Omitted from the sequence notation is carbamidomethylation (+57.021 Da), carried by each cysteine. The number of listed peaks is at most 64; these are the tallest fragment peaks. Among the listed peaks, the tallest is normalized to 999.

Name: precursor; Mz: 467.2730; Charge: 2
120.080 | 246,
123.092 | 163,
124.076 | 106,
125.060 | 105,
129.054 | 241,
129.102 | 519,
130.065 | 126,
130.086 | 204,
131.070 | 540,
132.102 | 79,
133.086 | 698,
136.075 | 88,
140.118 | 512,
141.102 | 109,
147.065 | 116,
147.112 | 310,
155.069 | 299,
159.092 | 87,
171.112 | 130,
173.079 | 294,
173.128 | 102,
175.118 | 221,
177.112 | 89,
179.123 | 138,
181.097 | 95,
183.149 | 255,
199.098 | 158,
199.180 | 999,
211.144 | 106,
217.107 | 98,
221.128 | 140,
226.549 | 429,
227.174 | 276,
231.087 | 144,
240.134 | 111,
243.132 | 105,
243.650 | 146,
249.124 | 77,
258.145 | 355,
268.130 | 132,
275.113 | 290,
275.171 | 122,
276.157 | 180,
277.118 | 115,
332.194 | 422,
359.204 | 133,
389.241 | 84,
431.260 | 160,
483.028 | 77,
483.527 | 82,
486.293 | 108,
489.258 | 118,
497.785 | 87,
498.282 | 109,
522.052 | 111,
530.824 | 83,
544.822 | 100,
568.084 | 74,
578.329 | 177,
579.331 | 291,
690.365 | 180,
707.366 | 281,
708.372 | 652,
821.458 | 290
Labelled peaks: 147.112 = y1+, 275.171 = y2+, 332.194 = y3+, 431.260 = y4+, 578.329 = y5+, 707.366 = y6+, 227.174 = b2+, 129.102 = y1-H2O+, 130.086 = y1-NH3+, 258.145 = y2-NH3+, 199.180 = a2+, 120.080 = immonium F
Best candidate: LLEFVGQK
Assignment confidence: firm
Other contenders: nothing close
Modified residues: none
Molecular formula: C44H72N10O12
Precursor error: -1.8 ppm
Intensity explained: 30%
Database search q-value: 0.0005
Order taken from the database: none

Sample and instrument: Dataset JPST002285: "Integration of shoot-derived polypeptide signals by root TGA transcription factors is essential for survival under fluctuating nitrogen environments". The sample under study is from Arabidopsis thaliana. Proteins were digested with trypsin. Peptides were fragmented with HCD and the spectra were recorded on Orbitrap Exploris 480.